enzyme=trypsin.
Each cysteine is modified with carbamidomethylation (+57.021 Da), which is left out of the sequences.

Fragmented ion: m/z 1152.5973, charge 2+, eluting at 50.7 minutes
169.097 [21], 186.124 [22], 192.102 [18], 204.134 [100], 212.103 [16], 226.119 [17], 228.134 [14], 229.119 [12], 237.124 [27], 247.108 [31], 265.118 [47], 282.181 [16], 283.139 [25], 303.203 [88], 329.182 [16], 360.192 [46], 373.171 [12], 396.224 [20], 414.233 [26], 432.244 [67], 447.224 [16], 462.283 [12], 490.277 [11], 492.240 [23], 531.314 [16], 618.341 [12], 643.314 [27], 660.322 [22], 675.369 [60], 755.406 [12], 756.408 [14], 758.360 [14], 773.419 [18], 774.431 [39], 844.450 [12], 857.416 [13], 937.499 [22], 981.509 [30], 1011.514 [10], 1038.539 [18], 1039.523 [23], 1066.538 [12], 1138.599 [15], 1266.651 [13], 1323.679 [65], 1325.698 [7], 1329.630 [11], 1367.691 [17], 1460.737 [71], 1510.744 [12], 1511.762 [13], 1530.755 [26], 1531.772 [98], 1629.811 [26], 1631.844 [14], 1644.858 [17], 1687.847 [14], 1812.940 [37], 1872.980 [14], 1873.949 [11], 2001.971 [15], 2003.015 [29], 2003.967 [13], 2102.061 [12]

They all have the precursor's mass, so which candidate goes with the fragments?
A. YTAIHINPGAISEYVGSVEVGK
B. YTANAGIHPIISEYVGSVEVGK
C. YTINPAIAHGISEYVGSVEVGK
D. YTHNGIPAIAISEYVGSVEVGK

Final answer: C, YTINPAIAHGISEYVGSVEVGK. Count the b and y ions that match: 17 for A, 17 for B, 25 for C and 17 for D.

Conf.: near certain, 99%
Identified fragments: 204.134 (y(2)); 1531.772 (y(15)); 303.203 (y(3)); 1460.737 (y(14)); 432.244 (y(4)); 1323.679 (y(13)); 675.369 (y(7)); 265.118 (b(2)); 360.192 (b(3)-H2O); 774.431 (y(8)); 1812.940 (y(18)); 247.108 (b(2)-H2O); 981.509 (b(9)); 643.314 (b(6)-NH3); 237.124 (a(2)); 1530.755 (b(14)); 414.233 (y(4)-H2O); 1629.811 (b(15)); 283.139 (int(NPA)); 492.240 (b(4)); 937.499 (y(9)); 186.124 (y(2)-H2O); 169.097 (int(PA)); 396.224 (int(INPA)); 773.419 (b(7)); 1038.539 (b(10)); 1367.691 (b(13)); 1644.858 (y(16)); 212.103 (int(NP)); 531.314 (y(5)); 282.181 (int(PAI)); 329.182 (int(TIN)); 2001.971 (b(19)); 228.134 (int(IN)); 1266.651 (y(12)); 618.341 (y(6)); 373.171 (int(GSVE)); 755.406 (b(7)-H2O); 1066.538 (y(10)); 844.450 (b(8)); 229.119 (int(VE)); 490.277 (int(PAIAH))